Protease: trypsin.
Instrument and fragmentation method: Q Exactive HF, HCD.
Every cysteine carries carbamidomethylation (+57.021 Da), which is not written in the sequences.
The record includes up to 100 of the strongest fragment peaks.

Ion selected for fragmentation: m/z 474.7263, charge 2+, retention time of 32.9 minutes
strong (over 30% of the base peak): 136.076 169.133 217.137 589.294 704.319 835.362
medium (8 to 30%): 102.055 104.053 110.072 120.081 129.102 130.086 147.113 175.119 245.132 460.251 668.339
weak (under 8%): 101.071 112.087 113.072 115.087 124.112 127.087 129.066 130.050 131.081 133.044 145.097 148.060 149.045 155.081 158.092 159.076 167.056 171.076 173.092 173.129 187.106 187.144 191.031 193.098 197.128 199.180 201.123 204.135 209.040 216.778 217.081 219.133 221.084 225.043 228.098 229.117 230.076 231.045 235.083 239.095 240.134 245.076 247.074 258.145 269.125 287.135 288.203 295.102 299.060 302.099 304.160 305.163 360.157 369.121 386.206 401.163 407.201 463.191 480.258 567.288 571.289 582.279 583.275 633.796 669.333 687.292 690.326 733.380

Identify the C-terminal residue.
Arginine, i.e. R.

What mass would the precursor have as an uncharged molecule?
947.438 Da, i.e. (m/z − 1.00728) × 2.

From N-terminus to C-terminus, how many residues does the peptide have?
A total of 8 residues.

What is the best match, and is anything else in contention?
LMDEGVER - high, 99%

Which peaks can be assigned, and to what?
175.119	y1
304.160	y2
460.251	y4
589.294	y5
704.319	y6
835.362	y7
245.132	b2
360.157	b3
158.092	y1-NH3
287.135	y2-NH3
386.206	y3-NH3
571.289	y5-H2O
687.292	y6-NH3
217.137	a2
201.123	int VE-CO
217.081	int DE-CO
229.117	int VE
245.076	int DE
247.074	int MD
302.099	int DEG
102.055	imm E
104.053	imm M
112.087	imm R-NH3

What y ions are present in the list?
y1, y2, y4, y5, y6 and y7.

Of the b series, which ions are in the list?
b2 and b3.

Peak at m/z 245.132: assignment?
It is b2 at m/z 245.132: the first 2 residues (LM), charge 1+.

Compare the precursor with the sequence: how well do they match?
Expected m/z 474.7264; deviation -0.2 ppm.